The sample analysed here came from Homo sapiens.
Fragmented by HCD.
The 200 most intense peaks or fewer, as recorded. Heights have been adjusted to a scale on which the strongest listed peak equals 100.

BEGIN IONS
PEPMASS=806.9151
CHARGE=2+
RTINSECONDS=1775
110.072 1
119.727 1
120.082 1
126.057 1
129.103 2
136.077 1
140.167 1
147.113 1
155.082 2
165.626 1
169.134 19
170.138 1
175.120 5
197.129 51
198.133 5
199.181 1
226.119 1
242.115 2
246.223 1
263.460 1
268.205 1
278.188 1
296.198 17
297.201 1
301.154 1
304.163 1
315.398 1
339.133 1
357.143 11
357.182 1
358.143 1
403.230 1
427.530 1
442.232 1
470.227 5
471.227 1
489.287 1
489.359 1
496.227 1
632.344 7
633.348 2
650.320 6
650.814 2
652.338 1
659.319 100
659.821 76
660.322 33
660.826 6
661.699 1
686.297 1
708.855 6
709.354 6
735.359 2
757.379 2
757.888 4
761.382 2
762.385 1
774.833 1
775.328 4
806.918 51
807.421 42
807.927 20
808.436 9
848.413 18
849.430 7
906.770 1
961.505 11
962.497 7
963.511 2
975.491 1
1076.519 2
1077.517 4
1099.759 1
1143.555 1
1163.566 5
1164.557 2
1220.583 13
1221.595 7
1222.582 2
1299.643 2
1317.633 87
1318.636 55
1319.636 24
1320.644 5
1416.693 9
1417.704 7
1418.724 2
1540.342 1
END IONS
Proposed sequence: VPVPGSDISETQVER 99%
Mods: none
Elemental formula: C68H113N19O26
Precursor error: +3.2 ppm
Matched intensity: 92%
Organism: Homo sapiens
Fragment annotation:
| m/z | ion |
|---|---|
| 155.08 | int PG |
| 169.13 | a2 |
| 170.14 | a2 M+1 |
| 175.12 | y1 |
| 197.13 | b2 |
| 198.13 | b2 M+1 |
| 242.12 | int PGS |
| 268.21 | a3 |
| 278.19 | b3-18 |
| 296.20 | b3 |
| 297.20 | b3 M+1 |
| 304.16 | y2 |
| 357.14 | int PGSD |
| 358.14 | int PGSD M+1 |
| 403.23 | y3 |
| 470.23 | int PGSDI |
| 471.23 | int PGSDI M+1 |
| 632.34 | y5 |
| 633.35 | y5 M+1 |
| 650.32 | y12-18^2 |
| 652.34 | b7 |
| 659.32 | y12^2 |
| 659.82 | y12^2 M+1 |
| 660.32 | y12^2 M+2 |
| 660.83 | y12^2 M+3 |
| 708.86 | y13^2 |
| 709.35 | y13^2 M+1 |
| 757.38 | y14^2 |
| 761.38 | y6 |
| 762.39 | y6 M+1 |
| 806.92 | parent^2 |
| 807.42 | parent^2 M+1 |
| 807.93 | parent^2 M+2 |
| 808.44 | parent^2 M+3 |
| 848.41 | y7 |
| 961.51 | y8 |
| 1076.52 | y9 |
| 1163.57 | y10 |
| 1220.58 | y11 |
| 1221.60 | y11 M+1 |
| 1299.64 | y12-18 |
| 1317.63 | y12 |
| 1318.64 | y12 M+1 |
| 1319.64 | y12 M+2 |
| 1320.64 | y12 M+3 |
| 1416.69 | y13 |
| 1417.70 | y13 M+1 |